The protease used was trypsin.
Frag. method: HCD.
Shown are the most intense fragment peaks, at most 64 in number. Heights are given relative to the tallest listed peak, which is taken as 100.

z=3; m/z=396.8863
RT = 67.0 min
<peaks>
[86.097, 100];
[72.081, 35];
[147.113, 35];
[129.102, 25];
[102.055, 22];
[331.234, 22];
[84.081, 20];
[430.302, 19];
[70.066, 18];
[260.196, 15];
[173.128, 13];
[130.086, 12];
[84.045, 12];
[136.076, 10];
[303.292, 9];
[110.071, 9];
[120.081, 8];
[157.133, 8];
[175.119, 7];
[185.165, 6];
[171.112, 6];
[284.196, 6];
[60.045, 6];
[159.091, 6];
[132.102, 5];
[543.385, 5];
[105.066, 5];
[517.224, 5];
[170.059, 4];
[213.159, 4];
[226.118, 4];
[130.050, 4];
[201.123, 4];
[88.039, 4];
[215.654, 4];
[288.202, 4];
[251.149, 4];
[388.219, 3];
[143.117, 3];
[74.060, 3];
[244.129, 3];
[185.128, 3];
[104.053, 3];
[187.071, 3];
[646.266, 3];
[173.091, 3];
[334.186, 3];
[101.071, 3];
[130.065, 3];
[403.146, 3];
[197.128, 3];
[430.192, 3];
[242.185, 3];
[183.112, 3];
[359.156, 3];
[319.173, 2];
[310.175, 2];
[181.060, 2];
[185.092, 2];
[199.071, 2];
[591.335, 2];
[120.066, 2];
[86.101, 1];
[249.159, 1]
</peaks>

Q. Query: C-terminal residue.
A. Lysine (K)

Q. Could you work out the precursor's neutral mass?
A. First m/z − 1.00728, then × 3: 1187.637 Da.

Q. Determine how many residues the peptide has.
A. It contains 11 residues.

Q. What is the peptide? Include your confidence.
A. DKDTGELVALK [high, 99%]

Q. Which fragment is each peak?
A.
* 72.081 = immonium V
* 74.060 = y1^2
* 84.045 = immonium E-H2O
* 84.081 = immonium K-NH3
* 86.097 = immonium L/I
* 88.039 = a1
* 102.055 = immonium E
* 129.102 = y1-H2O
* 130.086 = y1-NH3
* 143.117 = int(VA-CO)
* 147.113 = y1
* 157.133 = int(AL-CO)
* 171.112 = int(VA)
* 185.128 = int(AL)
* 185.165 = int(LV-CO)
* 187.071 = int(GE)
* 213.159 = int(LV)
* 215.654 = y4^2
* 226.118 = b2-H2O
* 242.185 = y2-H2O
* 244.129 = b2
* 260.196 = y2
* 284.196 = int(LVA)
* 331.234 = y3
* 359.156 = b3
* 403.146 = int(DTGE)
* 430.302 = y4
* 517.224 = b5
* 543.385 = y5
* 646.266 = b6